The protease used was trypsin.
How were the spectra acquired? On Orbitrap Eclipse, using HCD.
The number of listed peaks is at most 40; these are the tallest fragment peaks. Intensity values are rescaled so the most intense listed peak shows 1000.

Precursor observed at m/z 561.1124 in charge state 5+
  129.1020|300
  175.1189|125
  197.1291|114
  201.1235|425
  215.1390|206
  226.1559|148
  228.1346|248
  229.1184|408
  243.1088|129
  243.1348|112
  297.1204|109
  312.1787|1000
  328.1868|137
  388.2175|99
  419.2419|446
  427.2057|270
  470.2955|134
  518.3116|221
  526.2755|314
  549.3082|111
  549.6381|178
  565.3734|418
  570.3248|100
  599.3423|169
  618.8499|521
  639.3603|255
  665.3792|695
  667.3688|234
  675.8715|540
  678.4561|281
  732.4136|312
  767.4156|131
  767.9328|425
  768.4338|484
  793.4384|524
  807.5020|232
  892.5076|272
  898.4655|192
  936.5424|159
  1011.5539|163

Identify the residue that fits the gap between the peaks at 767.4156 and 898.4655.
Peak-to-peak difference 131.0499; matches methionine (M), residue mass 131.0405.

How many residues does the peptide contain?
24 amino acid residues.

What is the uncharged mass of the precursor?
2800.526 Da. Working: subtract the proton mass 1.00728 from the m/z, then multiply by 5.

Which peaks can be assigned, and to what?
175.1189: y1
312.1787: y2
427.2057: y3
526.2755: y4
639.3603: y5
767.4156: y6
898.4655: y7
618.8499: y10++
675.8715: y11++
732.4136: y12++
767.9328: y13++
243.1348: b2
570.3248: b10++
565.3734: b5-H2O
678.4561: b6-H2O
807.5020: b7-H2O
936.5424: b8-H2O
215.1390: a2
226.1559: int PK
228.1346: int IN
243.1088: int NQ
470.2955: int KVLE
768.4338: y13++ 13C

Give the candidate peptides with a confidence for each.
ELIKVLEEANQAINPKLMQLVDHR
ID confidence: very high
Probably co-isolated: DIVQFVPFR, 2+, precursor 560.81. Ions: b2 229.1184, b3 328.1868, y3 419.2419, y4 518.3116, y5 665.3792, y6 793.4384, y7 892.5076